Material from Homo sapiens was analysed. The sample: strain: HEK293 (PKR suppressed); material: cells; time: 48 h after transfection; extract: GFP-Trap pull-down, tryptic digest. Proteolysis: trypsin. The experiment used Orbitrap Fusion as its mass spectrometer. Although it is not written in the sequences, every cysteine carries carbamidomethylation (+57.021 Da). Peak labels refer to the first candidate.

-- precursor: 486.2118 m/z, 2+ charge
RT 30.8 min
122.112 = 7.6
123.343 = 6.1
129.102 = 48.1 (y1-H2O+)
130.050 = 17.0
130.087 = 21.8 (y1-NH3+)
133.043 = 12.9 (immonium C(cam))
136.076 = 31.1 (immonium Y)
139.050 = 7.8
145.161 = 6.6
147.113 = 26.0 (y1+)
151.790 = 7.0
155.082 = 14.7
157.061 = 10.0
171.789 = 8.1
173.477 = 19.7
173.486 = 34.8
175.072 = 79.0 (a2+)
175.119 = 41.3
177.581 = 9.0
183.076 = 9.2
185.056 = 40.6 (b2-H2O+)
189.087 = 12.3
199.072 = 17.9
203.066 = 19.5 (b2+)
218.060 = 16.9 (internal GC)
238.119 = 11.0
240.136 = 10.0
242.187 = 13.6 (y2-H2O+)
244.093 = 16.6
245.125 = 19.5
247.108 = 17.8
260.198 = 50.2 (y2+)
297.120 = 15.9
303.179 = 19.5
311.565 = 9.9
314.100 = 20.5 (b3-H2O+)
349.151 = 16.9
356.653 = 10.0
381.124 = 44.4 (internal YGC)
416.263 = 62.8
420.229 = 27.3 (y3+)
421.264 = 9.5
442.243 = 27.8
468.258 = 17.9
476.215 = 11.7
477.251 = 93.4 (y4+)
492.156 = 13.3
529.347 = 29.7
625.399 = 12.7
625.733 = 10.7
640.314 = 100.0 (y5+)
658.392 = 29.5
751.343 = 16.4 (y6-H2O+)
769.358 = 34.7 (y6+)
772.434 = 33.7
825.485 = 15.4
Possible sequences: {"DSEYGCLK": "high"}
Mods: only the fixed ones
Monoisotopic mass: 970.4066 Da
Mass error: +2.5 ppm
Matched intensity: 52%
Bonds covered: 6 of 7
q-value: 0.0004
Neutral mass: 970.409 Da
Stretches of unproven order: D1-S2